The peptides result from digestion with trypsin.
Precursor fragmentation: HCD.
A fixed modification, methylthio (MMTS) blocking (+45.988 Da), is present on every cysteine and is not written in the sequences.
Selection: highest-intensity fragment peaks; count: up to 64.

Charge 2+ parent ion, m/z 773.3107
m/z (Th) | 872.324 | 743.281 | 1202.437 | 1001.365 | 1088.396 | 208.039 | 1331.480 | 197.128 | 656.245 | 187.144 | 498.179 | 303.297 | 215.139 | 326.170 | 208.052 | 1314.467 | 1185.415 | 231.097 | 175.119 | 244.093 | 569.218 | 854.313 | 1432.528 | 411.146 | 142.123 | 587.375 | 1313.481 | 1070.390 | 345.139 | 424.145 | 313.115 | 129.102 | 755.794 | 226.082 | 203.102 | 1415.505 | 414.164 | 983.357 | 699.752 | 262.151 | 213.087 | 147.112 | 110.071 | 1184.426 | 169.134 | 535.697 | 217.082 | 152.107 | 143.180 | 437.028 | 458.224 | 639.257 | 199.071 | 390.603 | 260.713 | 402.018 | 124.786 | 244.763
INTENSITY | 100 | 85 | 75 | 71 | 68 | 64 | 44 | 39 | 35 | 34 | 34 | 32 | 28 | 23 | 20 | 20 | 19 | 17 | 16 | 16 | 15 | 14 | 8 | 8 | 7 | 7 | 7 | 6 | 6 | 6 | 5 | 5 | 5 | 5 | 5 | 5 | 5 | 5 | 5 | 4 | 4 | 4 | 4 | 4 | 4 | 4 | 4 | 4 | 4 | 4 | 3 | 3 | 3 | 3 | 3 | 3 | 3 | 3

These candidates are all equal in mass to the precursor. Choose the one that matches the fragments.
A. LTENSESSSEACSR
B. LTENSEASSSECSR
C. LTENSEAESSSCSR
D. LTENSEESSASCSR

D. Matched b and y ions: 11 for A, 11 for B, 12 for C and 15 for D.

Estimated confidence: 99%
Assigned peaks: 175.119 [y1+]; 187.144 [a2+]; 197.128 [b2-H2O+]; 199.071 [int(SE-H2O)]; 203.102 [int(TE-CO)]; 213.087 [int(TE-H2O)]; 215.139 [b2+]; 217.082 [int(SE)]; 226.082 [int(EN-H2O)]; 231.097 [int(TE)]; 244.093 [int(EN)]; 262.151 [y2+]; 326.170 [b3-H2O+]; 345.139 [int(TEN)]; 411.146 [y3+]; 458.224 [b4+]; 498.179 [y4+]; 535.697 [y10-H2O++]; 569.218 [y5+]; 656.245 [y6+]; 743.281 [y7+]; 854.313 [y8-H2O+]; 872.324 [y8+]; 983.357 [y9-H2O+]; 1001.365 [y9+]; 1070.390 [y10-H2O+]; 1088.396 [y10+]; 1184.426 [y11-H2O+]; 1185.415 [y11-NH3+]; 1202.437 [y11+]; 1313.481 [y12-H2O+]; 1314.467 [y12-NH3+]; 1331.480 [y12+]; 1415.505 [y13-NH3+]; 1432.528 [y13+]